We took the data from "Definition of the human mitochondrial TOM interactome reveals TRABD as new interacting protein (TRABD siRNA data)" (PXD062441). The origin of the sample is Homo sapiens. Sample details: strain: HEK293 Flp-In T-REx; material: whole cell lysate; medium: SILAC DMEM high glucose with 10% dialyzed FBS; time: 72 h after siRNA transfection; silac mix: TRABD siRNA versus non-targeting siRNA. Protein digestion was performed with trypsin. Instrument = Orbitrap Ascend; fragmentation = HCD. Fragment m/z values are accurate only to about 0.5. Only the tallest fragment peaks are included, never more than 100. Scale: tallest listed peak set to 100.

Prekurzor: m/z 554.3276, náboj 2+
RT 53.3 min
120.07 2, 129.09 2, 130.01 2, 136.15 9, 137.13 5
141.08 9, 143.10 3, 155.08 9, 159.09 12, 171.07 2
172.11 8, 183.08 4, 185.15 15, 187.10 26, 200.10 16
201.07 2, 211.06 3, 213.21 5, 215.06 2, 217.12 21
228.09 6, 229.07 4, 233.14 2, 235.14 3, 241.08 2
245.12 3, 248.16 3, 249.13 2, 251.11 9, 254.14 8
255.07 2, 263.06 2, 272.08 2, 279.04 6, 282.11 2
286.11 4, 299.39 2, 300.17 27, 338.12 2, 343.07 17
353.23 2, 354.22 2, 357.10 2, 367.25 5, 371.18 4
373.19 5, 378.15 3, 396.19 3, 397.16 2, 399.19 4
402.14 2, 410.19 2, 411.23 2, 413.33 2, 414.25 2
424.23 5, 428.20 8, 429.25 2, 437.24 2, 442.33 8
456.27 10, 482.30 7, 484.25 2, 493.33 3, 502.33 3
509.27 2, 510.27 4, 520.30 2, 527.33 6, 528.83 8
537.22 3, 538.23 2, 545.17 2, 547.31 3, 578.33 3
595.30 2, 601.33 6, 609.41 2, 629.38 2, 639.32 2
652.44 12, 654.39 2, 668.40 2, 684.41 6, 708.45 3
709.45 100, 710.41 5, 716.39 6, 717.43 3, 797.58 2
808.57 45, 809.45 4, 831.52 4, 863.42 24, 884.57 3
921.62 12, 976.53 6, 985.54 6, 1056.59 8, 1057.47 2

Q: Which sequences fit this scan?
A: GELVGGLDIVK[+8.0142] - 99%

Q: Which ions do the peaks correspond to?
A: {"155.08": "y1", "159.09": "a2", "187.10": "b2", "254.14": "y2", "282.11": "b3-18", "300.17": "b3", "367.25": "y3", "399.19": "b4", "456.27": "b5", "482.30": "y4", "652.44": "y6", "709.45": "y7", "710.41": "y7+i", "808.57": "y8", "809.45": "y8+i", "921.62": "y9"}